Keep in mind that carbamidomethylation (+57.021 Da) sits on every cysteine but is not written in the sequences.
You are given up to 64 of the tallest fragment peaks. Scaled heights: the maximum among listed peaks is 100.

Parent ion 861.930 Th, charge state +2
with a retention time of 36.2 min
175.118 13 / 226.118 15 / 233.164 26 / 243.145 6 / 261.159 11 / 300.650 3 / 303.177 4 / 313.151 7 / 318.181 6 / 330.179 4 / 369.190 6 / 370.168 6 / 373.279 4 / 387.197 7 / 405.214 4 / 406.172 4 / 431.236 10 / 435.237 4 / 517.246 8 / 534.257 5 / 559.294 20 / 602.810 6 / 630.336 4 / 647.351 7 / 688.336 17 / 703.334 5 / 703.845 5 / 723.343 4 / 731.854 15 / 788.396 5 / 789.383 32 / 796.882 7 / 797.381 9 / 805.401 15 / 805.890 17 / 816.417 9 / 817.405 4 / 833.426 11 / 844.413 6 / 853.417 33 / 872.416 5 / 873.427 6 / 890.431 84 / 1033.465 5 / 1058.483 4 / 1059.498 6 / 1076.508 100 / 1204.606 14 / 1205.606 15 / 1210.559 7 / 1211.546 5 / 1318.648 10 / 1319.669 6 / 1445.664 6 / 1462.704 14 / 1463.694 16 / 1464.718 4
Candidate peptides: {"IFGSNKWTTEQQQR": "confident, 99%"}
Formula: C75H115N23O24 | Calculated mass: 1721.8485 Da | Protein: ADP-ribosylation factor-like protein 6-interacting protein 1 (ARL6IP1, Q15041) | Protein's organism: Homo sapiens
Marked peaks: 175.118 y1; 303.177 y2; 431.236 y3; 559.294 y4; 688.336 y5; 789.383 y6; 890.431 y7; 1076.508 y8; 1204.606 y9; 602.810 y9 2+; 1318.648 y10; 1462.704 y12; 731.854 y12 2+; 261.159 b2; 318.181 b3; 405.214 b4; 647.351 b6; 833.426 b7; 872.416 y7-H2O; 1445.664 y12-NH3; 723.343 y12-NH3 2+; 796.882 y13-NH3 2+; 233.164 a2; 853.417 precursor-NH3 2+; 243.145 int NK; 330.179 int SNK; 387.197 int GSNK; 406.172 int FGSN; 797.381 y13-NH3 2+ isotope; 1205.606 y9 isotope

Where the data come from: The sample was sourced from Homo sapiens. Experimental condition: material: retinal pigment epithelium, organelle-enriched fraction; clinical group: no AMD (Minnesota Grading System stage 1). The proteins had been digested by trypsin. Run on Orbitrap Fusion Lumos.